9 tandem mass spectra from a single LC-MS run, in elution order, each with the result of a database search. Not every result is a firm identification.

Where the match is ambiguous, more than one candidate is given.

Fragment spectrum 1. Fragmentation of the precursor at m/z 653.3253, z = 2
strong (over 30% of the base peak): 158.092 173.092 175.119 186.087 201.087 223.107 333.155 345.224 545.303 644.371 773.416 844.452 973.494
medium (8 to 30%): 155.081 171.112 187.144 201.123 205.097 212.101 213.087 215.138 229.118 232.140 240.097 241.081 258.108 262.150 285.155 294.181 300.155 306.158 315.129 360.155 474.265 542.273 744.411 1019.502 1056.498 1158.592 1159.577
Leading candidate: FGQEAEVAEIGR (near certain)
Fragment matches: 158.092: y1-NH3, 171.112: VA internal, 173.092: EA-CO internal, 175.119: y1, 186.087: GQ internal, 201.087: EA internal, 201.123: EV-CO internal, 205.097: b2, 229.118: EV internal, 232.140: y2, 240.097: QE-H2O internal, 258.108: QE internal, 300.155: AEV internal, 315.129: GQE internal, 333.155: b3, 345.224: y3, 474.265: y4, 542.273: y10-H2O^2, 545.303: y5, 644.371: y6, 773.416: y7, 844.452: y8, 973.494: y9, 1056.498: b10-H2O

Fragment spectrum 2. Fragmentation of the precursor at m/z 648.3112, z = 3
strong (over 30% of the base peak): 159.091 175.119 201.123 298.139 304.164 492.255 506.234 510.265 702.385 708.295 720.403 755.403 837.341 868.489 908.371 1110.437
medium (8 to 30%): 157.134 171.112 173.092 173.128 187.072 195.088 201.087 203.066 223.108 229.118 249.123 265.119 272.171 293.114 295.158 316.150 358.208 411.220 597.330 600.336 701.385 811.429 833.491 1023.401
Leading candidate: HGLTTPLLSDAESDVCER (near certain)
Fragment matches: 171.112: GL internal, 173.092: AE-CO internal, 173.128: LS-CO internal, 175.119: y1, 187.072: DA internal, 195.088: b2, 201.087: AE internal, 201.123: LS internal, 203.066: SD internal, 295.158: b6-H2O^2, 298.139: LSD-H2O internal, 304.164: y2, 316.150: LSD internal, 492.255: b5-H2O, 506.234: y4, 510.265: b5, 702.385: b7-H2O, 708.295: y6, 720.403: b7, 833.491: b8, 837.341: y7, 908.371: y8, 1023.401: y9, 1110.437: y10

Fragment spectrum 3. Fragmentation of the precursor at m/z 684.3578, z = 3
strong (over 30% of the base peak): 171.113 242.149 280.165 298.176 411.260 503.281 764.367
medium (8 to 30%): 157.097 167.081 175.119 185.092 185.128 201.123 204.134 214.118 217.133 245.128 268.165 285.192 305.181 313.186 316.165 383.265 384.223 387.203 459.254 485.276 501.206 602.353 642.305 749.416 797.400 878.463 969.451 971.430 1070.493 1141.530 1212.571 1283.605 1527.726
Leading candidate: PSILIPFAAATGDHQTANAR (near certain)
Fragment matches: 157.097: a2, 167.081: b2-H2O, 175.119: y1, 185.092: b2, 214.118: AAA internal, 280.165: b3-H2O, 298.176: b3, 316.165: PFA internal, 383.265: a4, 387.203: PFAA internal, 411.260: b4, 642.305: y13^2, 764.367: y15^2, 797.400: y7, 969.451: y9, 1070.493: y10, 1141.530: y11, 1212.571: y12, 1283.605: y13, 1527.726: y15

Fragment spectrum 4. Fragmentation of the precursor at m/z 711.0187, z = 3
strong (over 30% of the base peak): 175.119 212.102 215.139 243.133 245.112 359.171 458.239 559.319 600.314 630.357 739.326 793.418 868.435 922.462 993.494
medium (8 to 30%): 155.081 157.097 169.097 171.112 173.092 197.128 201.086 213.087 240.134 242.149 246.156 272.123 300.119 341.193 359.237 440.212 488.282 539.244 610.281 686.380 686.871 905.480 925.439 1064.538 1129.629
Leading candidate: AAPNFVPDSPAAAEYAAEIAR (near certain)
Fragment matches: 169.097: AP internal, 173.092: AE-CO internal, 175.119: y1, 197.128: VP internal, 201.086: AE internal, 212.102: PN internal, 213.087: PD internal, 215.139: EI-CO internal, 240.134: b3, 243.133: EI internal, 246.156: y2, 272.123: AAE internal, 300.119: PDS internal, 359.171: PNF internal, 359.237: y3, 440.212: PAAAE internal, 458.239: PNFV internal, 488.282: y4, 539.244: PDSPAA internal, 559.319: y5, 600.314: b6, 630.357: y6, 793.418: y7, 922.462: y8, 993.494: y9, 1064.538: y10

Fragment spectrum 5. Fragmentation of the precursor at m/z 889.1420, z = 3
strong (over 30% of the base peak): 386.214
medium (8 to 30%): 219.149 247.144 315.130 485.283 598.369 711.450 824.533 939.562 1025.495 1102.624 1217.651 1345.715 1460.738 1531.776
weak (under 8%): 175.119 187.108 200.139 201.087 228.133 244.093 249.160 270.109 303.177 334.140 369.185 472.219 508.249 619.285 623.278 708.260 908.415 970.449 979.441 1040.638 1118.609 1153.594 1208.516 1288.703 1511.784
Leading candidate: AENLDGAAVVVISSAIKPGNPELDGAR picked at isotope +2 (very likely)
Fragment matches: 175.119: y1, 201.087: b2, 303.177: y3, 315.130: b3, 1025.495: y10, 1118.609: y23^2, 1153.594: y11, 1511.784: y15

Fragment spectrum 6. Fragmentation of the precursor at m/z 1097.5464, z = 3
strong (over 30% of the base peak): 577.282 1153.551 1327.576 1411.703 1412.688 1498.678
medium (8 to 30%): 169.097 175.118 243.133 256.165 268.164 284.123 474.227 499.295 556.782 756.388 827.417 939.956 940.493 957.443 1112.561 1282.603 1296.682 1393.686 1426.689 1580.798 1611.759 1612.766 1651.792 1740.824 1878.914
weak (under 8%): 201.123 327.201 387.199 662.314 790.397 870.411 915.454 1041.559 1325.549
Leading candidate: EREVLEALGDALDPAVLSEEPVSAHTSSPDR picked at isotope +1 (near certain)
Fragment matches: 169.097: PA internal, 175.118: y1, 201.123: LS internal, 243.133: LE internal, 268.164: PAV internal, 284.123: DPA internal, 387.199: y3, 474.227: y4, 556.782: b10^2, 577.282: y11^2, 662.314: y6, 756.388: b6, 790.397: b15^2, 827.417: b7, 870.411: y8, 939.956: y18^2, 940.493: b8, 957.443: y9, 1112.561: b10, 1153.551: y11, 1282.603: y12, 1296.682: b12, 1393.686: b13-H2O, 1411.703: b13, 1498.678: y14, 1580.798: y30^2, 1611.759: y15, 1612.766: y15+i, 1878.914: y18

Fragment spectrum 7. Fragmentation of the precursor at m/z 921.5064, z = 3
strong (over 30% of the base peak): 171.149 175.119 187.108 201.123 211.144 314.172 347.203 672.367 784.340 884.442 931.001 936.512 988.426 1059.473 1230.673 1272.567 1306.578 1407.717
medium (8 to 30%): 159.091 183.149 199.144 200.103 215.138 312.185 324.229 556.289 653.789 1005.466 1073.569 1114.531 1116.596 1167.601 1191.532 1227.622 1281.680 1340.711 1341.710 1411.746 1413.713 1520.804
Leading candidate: VVDITSTALPTLHALLETPDPLDTAR picked at isotope +3 (very likely)
Fragment matches: 171.149: a2, 175.119: y1, 199.144: b2, 314.172: b3, 347.203: y3, 672.367: y6, 884.442: y8, 1114.531: y10, 1116.596: y21^2, 1227.622: y11, 1340.711: y12, 1341.710: y12+i, 1411.746: y13

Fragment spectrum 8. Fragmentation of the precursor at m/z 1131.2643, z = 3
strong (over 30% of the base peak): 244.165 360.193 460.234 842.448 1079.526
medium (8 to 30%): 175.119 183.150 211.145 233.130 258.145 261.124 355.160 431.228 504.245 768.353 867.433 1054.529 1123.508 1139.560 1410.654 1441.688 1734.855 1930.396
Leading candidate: SVAVNATATSVLIPYVAPLLGETGQAVFFDDPK picked at isotope +1 (toss-up); or SVAVN[+0.9840]ATATSVLIPYVAPLLGETGQAVFFDDPK (long shot)
Fragment matches for the leading candidate: 244.165: y2, 258.145: b3, 360.193: PYV internal, 431.228: PYVA internal, 768.353: y6, 867.433: y7, 1410.654: y13

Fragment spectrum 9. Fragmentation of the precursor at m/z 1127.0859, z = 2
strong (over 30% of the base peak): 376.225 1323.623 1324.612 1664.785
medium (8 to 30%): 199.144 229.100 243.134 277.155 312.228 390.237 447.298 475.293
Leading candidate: VVIYLPMIPEAAYAMLAC[+57.0215]AR picked at isotope +1 (very likely)
Fragment matches: 199.144: b2, 229.100: PM internal, 277.155: IY internal, 312.228: b3, 376.225: VIY internal, 390.237: IYL internal, 447.298: a4, 475.293: b4, 1323.623: y12, 1664.785: y15

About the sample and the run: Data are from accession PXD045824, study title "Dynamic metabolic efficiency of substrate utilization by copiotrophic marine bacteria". The study's record names Alteromonas macleodii and Ruegeria pomeroyi DSS-3. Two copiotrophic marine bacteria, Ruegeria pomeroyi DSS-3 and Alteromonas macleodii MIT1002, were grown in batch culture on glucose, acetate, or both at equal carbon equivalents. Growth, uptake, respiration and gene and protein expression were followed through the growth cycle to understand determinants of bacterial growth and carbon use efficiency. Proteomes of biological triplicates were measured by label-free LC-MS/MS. Recorded for this sample: strain: DSS-3; material: cells; medium: acetate. Enzyme used for proteolysis: trypsin. Tandem mass spectra were obtained on Orbitrap Fusion.